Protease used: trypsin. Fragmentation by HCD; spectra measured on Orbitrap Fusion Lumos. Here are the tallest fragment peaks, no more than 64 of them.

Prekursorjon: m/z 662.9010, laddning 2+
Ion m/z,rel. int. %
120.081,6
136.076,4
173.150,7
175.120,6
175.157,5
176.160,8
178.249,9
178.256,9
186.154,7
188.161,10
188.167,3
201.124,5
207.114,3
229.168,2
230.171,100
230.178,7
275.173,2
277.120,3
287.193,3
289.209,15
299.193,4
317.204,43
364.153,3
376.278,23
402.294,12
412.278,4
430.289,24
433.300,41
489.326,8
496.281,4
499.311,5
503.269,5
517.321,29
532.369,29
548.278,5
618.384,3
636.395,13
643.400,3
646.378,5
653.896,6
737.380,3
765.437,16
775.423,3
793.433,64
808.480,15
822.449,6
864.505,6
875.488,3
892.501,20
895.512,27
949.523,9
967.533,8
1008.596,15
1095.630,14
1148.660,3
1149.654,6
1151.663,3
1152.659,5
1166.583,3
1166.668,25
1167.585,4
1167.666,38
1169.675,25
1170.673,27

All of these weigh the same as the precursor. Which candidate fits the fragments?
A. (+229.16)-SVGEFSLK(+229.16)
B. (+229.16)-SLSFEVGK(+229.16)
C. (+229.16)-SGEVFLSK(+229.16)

Choice B ((+229.16)-SLSFEVGK(+229.16)).

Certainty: 0.99
Fragment annotation: 376.278 (y1); 433.300 (y2); 532.369 (y3); 808.480 (y5); 895.512 (y6); 1008.596 (y7); 317.204 (b1); 430.289 (b2); 517.321 (b3); 793.433 (b5); 892.501 (b6); 949.523 (b7); 643.400 (y4-18); 412.278 (b2-18); 499.311 (b3-18); 646.378 (b4-18); 775.423 (b5-18); 289.209 (a1); 402.294 (a2); 489.326 (a3); 765.437 (a5); 864.505 (a6); 653.896 (precursor-18^2); 201.124 (int LS); 277.120 (int FE); 364.153 (int SFE); 120.081 (Imm-F); 230.171 (tag ion)